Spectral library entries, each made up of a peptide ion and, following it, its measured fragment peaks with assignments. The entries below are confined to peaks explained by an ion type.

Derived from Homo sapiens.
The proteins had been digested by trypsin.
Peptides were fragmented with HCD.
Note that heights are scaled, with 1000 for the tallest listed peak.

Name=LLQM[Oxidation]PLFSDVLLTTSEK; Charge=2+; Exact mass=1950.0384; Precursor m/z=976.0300
mz, I(rel), label
120.081, 365, imm F
129.103, 376, y1-H2O
130.087, 105, y1-NH3
147.113, 186, y1
199.180, 181, a2
227.176, 178, b2
355.235, 564, b3
363.191, 102, y3
502.268, 188, b4
565.283, 117, y5
678.366, 162, y6
854.434, 102, y15-NH3++
944.021, 125, parent-CH4SO++
1092.575, 349, y10
1239.638, 320, y11
1431.783, 151, y13-H2O
1449.792, 1000, y13
Confidence: 0.99

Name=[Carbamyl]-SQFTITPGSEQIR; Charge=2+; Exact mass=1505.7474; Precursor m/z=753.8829
mz, I(rel), label
101.071, 172, imm Q
120.081, 309, imm F
175.119, 152, y1
215.139, 60, TI internal
241.093, 477, b2-H2O
249.123, 61, FT internal
259.103, 162, b2
406.171, 128, b3
416.262, 73, y3
489.209, 234, b4-H2O
507.220, 65, b4
689.357, 94, y6
769.383, 71, y7-NH3
786.410, 1000, y7
869.449, 81, y8-H2O
870.429, 50, y8-NH3
887.458, 830, y8
982.530, 122, y9-H2O
1000.540, 368, y9
1083.580, 149, y10-H2O
1101.587, 406, y10
1230.643, 56, y11-H2O
1248.658, 139, y11
Confidence: 0.99

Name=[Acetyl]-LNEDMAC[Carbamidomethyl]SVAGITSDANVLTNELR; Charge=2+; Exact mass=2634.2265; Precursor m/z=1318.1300
mz, I(rel), label
244.091, 40, NE internal
252.134, 114, b2-H2O
270.145, 44, b2
288.203, 109, y2
399.185, 48, b3
417.245, 38, y3
496.195, 94, b4-H2O
514.213, 455, b4
531.285, 123, y4
617.260, 44, a5
627.251, 52, b5-H2O
628.231, 50, b5-NH3
632.336, 334, y5
645.254, 371, b5
698.279, 165, b6-H2O
699.271, 109, b6-NH3
716.290, 354, b6
745.418, 302, y6
844.488, 44, y7
876.319, 135, b7
945.331, 107, b8-H2O
958.520, 105, y8
1029.576, 233, y9
1044.415, 225, b9-H2O
1045.402, 41, b9-NH3
1133.465, 46, b10
1172.461, 37, b11-H2O
1190.484, 61, b11
1231.625, 385, y11
1332.677, 1000, y12
1445.759, 195, y13
1502.783, 758, y14
1573.815, 904, y15
1672.856, 145, y16
1759.921, 235, y17
1919.918, 167, y18
1991.004, 82, y19
Confidence: 0.99